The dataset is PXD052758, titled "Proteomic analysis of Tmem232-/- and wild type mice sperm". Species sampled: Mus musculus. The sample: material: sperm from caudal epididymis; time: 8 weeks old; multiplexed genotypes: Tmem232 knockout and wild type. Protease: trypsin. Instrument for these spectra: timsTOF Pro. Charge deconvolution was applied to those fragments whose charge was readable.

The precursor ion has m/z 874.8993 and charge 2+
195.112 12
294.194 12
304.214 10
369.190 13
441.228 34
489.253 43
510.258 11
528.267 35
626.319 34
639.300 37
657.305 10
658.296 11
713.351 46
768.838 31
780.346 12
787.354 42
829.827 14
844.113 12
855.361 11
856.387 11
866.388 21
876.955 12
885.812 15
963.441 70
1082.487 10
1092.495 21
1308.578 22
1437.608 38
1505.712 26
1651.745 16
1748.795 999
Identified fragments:
y(3)	489.253
y(4)	626.319
y(5)	713.351
y(7)	963.441
y(8)	1092.495
y(10)	1308.578
y(11)	1437.608
y(12)(2+)	768.838
b(4)	441.228
b(5)	528.267
b(6)	657.305
b(2)-H2O	195.112
b(5)-H2O	510.258
b(6)-H2O	639.300
b(8)-H2O	855.361
precursor-NH3(2+)	866.388
precursor	1748.795
Rank 1: (+26)-VSVESEESYSHWQR (prob. 90%)
Mods: an acetaldehyde adduct on the N-terminus
Error: +2.2 ppm
Observed mass: 1747.784 Da